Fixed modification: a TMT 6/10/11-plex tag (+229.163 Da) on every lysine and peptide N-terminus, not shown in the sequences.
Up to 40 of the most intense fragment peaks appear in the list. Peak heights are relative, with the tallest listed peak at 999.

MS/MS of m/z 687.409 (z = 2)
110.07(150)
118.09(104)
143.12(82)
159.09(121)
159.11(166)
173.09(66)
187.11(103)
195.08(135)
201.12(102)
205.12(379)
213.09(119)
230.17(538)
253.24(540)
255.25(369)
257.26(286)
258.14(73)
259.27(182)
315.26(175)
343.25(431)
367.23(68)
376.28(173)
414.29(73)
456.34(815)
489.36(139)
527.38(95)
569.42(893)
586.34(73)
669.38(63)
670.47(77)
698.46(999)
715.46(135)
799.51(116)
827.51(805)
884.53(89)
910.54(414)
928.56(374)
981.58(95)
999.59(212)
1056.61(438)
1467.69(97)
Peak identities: y1+ = 118.09; y2+ = 205.12; b1+ = 343.25; b2+ = 456.34; b3+ = 569.42; b4+ = 698.46; b5+ = 827.51; b6+ = 928.56; b7+ = 999.59; b8+ = 1056.61; y2-H2O+ = 187.11; b6-H2O+ = 910.54; b7-H2O+ = 981.58; a1+ = 315.26; a4+ = 670.47; a5+ = 799.51; int(TA) = 173.09; int(LS) = 201.12; int(GLS) = 258.14; whole tag = 230.17
Candidate: LLLEETAGLSV
Est. probability: 0.99
Not ruled out: none
Calculated mass: 1372.8016 Da | Share of listed intensity explained: 70% | Cleavages seen: 10 of 10 | Protein match: Valine--tRNA ligase, mitochondrial (KIW84_065453, A0A9D4WEE0) | Protein positions: 1037-1047 | Neutral mass: 1372.803 Da | Order not shown by the fragments: none

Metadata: Source organism: Lathyrus oleraceus subsp. oleraceus. Recorded for this sample: material: seed protein isolate. For digestion, trypsin was used. The data come from Q Exactive.